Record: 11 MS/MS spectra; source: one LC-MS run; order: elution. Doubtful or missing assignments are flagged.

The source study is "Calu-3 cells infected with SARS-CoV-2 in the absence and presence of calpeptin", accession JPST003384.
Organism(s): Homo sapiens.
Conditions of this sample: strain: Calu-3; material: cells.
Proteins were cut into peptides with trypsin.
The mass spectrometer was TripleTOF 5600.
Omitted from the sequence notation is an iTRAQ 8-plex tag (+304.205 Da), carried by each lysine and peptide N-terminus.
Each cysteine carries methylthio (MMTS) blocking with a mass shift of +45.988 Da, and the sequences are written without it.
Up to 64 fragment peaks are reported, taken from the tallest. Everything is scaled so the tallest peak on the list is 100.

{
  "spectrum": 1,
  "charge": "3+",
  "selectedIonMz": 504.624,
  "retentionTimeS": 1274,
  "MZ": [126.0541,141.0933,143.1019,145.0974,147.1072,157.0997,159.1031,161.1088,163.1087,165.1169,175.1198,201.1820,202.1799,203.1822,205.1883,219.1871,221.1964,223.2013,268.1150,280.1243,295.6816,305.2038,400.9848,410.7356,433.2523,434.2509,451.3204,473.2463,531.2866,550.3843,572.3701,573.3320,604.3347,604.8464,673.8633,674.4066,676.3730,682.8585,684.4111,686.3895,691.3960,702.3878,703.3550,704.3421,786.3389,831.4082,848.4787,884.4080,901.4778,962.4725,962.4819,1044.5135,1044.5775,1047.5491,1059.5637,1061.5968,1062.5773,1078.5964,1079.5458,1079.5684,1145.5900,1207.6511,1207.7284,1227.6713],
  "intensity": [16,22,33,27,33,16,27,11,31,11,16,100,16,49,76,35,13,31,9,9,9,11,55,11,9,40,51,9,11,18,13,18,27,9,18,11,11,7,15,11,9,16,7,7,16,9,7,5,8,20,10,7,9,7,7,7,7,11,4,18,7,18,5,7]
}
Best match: EREENVK
Assignment confidence: 0.40
Could also be: other (0.60)
Neutral mass: 1510.850 Da
Interpreted peaks: [(451.3204, "y1+"), (550.3843, "y2+"), (1078.5964, "y6+"), (434.2509, "b1+"), (295.6816, "b2++"), (962.4819, "b5+"), (531.2866, "b6++"), (1061.5968, "y6-NH3+"), (573.3320, "b2-NH3+"), (831.4082, "b4-NH3+"), (1044.5135, "b6-NH3+"), (691.3960, "a3+")]

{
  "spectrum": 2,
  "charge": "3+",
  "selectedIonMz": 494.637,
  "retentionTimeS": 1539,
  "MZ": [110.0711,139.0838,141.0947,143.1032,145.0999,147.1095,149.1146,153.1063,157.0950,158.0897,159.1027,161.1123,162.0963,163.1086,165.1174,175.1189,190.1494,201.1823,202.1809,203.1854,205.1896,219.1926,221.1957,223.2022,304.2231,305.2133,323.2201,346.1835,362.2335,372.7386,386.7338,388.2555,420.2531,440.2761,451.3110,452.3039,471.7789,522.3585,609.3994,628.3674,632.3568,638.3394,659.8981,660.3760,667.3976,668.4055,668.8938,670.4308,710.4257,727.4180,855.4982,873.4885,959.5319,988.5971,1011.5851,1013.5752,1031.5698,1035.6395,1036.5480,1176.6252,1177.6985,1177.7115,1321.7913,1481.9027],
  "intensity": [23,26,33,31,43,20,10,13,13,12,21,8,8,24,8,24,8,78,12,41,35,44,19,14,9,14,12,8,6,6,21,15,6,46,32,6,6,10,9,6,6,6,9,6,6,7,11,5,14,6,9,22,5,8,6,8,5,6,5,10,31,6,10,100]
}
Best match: unidentified
Neutral mass: 1480.889 Da

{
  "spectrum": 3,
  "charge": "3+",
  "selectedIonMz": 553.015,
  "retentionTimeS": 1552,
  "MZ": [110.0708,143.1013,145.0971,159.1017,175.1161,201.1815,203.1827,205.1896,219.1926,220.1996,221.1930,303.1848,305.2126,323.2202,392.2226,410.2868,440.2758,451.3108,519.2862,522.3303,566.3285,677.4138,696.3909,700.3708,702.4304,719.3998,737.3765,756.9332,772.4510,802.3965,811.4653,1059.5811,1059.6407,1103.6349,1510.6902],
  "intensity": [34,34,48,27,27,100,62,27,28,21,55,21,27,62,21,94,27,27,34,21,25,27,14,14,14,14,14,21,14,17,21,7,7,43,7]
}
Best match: unidentified
Neutral mass: 1656.023 Da

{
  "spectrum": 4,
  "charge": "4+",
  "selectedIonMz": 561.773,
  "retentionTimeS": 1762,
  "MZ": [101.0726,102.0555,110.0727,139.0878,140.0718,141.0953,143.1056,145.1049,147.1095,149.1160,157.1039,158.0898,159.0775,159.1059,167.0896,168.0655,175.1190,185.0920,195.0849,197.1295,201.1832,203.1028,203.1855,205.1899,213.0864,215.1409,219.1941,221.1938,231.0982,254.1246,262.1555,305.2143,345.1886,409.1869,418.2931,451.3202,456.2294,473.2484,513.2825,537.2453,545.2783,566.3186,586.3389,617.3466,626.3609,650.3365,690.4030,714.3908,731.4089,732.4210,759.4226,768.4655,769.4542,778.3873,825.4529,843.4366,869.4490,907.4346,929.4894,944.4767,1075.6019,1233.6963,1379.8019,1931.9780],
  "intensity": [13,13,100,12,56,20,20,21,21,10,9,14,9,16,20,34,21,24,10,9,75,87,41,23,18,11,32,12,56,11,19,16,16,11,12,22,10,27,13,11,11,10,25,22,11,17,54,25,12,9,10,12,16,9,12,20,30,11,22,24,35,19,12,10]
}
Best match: no peptide assigned
Neutral mass: 2243.063 Da

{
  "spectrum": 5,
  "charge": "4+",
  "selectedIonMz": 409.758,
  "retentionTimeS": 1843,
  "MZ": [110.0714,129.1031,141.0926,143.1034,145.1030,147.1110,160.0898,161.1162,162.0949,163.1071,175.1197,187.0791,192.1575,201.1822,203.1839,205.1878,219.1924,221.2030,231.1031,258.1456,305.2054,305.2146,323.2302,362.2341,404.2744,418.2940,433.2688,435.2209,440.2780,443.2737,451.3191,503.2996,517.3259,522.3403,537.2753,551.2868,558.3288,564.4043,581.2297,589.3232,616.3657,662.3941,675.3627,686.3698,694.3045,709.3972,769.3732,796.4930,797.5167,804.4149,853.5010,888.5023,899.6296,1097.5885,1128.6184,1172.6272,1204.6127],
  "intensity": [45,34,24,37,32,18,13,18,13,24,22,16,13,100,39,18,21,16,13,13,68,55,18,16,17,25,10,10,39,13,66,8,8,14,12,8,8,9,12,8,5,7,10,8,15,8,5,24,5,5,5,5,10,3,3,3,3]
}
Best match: not identified
Neutral mass: 1635.003 Da

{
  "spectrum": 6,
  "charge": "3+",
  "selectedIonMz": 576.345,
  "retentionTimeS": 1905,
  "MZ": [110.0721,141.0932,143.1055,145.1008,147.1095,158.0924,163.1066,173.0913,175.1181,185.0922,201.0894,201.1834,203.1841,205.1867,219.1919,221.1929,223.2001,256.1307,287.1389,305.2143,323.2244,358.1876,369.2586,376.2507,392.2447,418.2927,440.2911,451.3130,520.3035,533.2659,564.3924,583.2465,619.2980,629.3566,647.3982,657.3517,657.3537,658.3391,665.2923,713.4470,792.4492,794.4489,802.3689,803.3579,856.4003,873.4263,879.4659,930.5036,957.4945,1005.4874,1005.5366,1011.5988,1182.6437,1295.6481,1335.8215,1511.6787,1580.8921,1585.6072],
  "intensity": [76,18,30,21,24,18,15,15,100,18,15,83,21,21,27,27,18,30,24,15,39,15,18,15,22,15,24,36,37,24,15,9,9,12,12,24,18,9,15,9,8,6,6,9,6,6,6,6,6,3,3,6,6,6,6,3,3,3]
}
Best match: unidentified
Neutral mass: 1726.013 Da

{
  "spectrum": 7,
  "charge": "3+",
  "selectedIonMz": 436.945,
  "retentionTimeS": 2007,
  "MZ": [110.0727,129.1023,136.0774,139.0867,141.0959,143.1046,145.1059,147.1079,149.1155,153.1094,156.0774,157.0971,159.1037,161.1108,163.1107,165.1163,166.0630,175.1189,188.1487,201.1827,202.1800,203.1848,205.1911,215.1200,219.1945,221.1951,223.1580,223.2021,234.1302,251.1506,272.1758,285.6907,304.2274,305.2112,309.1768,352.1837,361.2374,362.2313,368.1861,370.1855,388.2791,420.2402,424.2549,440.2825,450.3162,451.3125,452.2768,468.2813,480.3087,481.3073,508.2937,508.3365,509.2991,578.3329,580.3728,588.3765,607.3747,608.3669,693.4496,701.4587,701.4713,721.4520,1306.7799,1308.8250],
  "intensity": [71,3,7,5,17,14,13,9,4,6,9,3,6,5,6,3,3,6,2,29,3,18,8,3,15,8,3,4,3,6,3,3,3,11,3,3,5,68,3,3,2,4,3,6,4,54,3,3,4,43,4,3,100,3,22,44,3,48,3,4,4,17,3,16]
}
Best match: none found
Neutral mass: 1307.813 Da

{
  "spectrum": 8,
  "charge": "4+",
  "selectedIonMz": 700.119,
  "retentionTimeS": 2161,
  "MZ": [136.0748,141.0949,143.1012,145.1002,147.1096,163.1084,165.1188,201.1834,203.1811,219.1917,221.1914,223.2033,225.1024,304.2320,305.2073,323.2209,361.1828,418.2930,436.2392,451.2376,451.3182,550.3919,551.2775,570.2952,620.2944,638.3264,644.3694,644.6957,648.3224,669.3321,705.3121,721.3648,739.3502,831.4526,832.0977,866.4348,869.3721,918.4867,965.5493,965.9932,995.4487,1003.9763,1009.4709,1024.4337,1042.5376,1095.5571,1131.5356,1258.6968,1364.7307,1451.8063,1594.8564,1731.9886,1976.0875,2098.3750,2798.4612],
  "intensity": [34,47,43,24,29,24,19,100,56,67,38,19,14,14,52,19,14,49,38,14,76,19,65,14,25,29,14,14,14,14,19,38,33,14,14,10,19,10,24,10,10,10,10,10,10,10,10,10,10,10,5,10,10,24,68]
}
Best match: no peptide assigned
Neutral mass: 2796.447 Da

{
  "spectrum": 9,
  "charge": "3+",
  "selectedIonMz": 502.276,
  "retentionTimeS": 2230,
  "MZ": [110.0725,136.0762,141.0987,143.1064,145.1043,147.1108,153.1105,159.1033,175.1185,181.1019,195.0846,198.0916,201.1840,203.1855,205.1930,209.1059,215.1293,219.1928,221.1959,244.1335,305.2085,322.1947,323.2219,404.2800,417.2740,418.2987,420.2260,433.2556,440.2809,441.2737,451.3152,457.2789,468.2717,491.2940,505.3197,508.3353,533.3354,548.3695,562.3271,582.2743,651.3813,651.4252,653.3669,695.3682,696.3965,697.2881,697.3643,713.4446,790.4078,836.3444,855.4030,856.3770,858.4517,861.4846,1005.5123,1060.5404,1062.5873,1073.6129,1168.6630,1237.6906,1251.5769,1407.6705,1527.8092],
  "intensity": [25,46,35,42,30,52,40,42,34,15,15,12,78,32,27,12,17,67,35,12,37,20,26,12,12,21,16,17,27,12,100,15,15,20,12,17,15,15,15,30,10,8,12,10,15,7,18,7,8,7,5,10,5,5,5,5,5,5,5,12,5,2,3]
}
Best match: unassigned
Neutral mass: 1503.806 Da

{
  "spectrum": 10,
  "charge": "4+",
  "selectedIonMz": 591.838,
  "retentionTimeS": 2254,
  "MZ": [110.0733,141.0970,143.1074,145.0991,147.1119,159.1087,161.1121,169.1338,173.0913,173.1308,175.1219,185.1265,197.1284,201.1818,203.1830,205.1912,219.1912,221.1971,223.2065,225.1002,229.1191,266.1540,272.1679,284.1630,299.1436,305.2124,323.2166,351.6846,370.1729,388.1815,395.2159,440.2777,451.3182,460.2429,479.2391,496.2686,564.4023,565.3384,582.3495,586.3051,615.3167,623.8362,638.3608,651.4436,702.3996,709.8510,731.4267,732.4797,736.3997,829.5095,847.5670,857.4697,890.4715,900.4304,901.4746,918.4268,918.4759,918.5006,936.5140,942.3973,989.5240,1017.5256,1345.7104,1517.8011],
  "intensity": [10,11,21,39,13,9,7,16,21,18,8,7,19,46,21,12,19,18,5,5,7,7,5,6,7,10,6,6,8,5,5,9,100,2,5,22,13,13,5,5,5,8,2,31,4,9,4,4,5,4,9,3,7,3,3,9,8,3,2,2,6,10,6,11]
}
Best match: no confident match
Neutral mass: 2363.323 Da

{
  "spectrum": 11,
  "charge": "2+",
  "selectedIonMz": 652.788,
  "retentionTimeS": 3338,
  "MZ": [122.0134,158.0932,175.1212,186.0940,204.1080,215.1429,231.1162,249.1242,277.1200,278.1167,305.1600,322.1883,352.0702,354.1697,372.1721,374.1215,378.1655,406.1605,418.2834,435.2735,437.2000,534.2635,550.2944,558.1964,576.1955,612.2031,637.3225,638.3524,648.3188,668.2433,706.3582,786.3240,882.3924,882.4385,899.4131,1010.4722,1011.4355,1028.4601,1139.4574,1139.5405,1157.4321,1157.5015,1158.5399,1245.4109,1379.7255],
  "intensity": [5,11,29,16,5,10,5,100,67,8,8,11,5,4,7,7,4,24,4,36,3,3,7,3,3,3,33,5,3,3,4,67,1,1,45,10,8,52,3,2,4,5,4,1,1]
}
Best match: MNCSESQR
Assignment confidence: 0.25
Could also be: other (0.75)
Neutral mass: 1303.561 Da
Interpreted peaks: [(175.1212, "y1+"), (550.2944, "b2+"), (786.3240, "b4+"), (158.0932, "y1-NH3+")]